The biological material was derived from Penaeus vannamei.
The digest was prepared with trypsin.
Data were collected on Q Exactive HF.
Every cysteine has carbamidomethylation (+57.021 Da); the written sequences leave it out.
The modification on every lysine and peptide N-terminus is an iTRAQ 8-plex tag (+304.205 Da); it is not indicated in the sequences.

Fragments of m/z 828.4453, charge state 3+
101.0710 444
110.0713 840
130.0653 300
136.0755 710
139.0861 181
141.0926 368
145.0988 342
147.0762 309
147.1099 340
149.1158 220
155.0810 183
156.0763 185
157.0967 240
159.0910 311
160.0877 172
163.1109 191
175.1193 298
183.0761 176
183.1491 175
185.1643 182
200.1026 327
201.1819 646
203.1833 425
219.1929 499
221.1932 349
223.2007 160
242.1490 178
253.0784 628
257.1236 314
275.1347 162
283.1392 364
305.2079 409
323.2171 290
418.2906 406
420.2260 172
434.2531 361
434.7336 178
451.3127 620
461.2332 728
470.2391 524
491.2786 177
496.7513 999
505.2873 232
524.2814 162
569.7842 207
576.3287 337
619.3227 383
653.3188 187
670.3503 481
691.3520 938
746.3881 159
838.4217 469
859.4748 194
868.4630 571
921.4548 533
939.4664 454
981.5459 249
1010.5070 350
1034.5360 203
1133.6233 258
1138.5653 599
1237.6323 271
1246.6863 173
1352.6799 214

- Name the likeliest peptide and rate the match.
    EAADFTAQVIVLNHPGQIQAG: 0.99

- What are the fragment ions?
  101.07 immonium Q, 110.07 immonium H, 147.08 y2, 257.12 y3-H2O, 275.13 y3, 283.14 internal PGQ, 434.25 b1, 461.23 y9(2+), 505.29 b2, 524.28 internal PGQIQ, 576.33 b3, 653.32 y7-NH3, 670.35 y7, 691.35 b4, 838.42 b5, 921.45 y9, 939.47 b6, 1010.51 b7, 1034.54 y10, 1138.57 b8, 1237.63 b9, 1246.69 y12

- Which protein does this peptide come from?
  Elongation factor 1-alpha (EF1A, E3T0W9), residues 336 to 356; number of other genes with the same peptide: 1.

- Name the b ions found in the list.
  b1, b2, b3, b4, b5, b6, b7, b8 and b9.

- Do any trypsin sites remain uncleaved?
  Count: 0.